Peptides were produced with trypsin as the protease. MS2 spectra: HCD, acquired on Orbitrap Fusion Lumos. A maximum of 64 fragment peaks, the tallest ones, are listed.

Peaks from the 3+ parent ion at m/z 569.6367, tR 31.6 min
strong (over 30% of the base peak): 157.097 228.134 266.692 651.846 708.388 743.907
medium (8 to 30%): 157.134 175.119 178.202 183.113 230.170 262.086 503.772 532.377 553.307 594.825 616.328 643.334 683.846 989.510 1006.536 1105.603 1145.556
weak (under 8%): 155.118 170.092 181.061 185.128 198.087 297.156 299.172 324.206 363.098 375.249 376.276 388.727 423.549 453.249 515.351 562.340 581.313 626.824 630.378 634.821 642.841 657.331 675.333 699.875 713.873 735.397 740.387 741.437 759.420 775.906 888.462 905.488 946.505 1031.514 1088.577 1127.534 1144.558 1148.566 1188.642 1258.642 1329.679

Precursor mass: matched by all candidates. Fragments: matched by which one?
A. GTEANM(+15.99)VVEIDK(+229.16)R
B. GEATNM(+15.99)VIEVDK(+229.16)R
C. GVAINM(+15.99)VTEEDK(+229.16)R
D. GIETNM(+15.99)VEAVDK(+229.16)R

Final answer: C, GVAINM(+15.99)VTEEDK(+229.16)R. Counting the matched b and y ions gives 4 for A, 4 for B, 17 for C and 4 for D.

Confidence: 0.99
Annotation:
y1	175.12
y2	532.38
y2^2	266.69
y3^2	324.21
y4^2	388.73
y5	905.49
y5^2	453.25
y6	1006.54
y6^2	503.77
y7	1105.60
y7^2	553.31
y8^2	626.82
y9^2	683.85
y10^2	740.39
y11^2	775.91
b2	157.10
b3	228.13
y2-17	515.35
y3-17	630.38
y4-17	759.42
y5-17	888.46
y6-17	989.51
y7-17	1088.58
y8-64	1188.64
y8-64^2	594.83
y9-64^2	651.85
y9-17^2	675.33
y10-64^2	708.39
y11-64^2	743.91
internal AI-28	157.13
internal AI	185.13
internal NM(+15.99)	262.09
internal AIN	299.17
whole tag	230.17